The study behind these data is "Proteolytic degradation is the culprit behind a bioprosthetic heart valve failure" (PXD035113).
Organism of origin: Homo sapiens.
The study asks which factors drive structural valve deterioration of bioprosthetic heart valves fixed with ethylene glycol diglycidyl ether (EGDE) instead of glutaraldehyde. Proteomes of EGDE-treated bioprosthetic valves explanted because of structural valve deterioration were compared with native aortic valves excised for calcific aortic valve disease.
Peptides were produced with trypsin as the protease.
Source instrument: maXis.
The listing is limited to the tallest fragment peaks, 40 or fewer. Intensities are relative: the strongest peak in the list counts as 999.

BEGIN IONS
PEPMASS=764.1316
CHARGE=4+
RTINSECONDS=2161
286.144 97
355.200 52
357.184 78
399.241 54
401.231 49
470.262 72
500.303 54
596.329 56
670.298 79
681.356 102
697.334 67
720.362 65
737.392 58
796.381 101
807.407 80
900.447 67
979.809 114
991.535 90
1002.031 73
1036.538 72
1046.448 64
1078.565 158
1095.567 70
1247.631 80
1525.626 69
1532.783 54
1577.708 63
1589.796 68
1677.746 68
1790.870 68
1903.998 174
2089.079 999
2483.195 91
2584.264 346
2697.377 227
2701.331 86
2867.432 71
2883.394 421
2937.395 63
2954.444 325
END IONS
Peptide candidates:
1. VADALTNAVAH[Carbamidomethyl]VDDMPNALSALSDLHAHK | unlikely, 15%
2. VADALTNAVAHVD[Carbamidomethyl]DMPNALSALSDLHAHK | unlikely, 5%
3. VADALTNAVAHVDD[Carbamidomethyl]MPNALSALSDLHAHK | unlikely, 5%
Precursor neutral mass: 3052.497 Da
Peak labels for the leading candidate: y7 = 807.407 | y9 = 991.535 | y10 = 1078.565 | y11(2+) = 596.329 | y14(2+) = 737.392 | y23 = 2483.195 | y24 = 2584.264 | y25 = 2697.377 | y27 = 2883.394 | y28 = 2954.444 | b3 = 286.144 | b4 = 357.184 | b5 = 470.262 | b26(3+) = 900.447 | y28-NH3 = 2937.395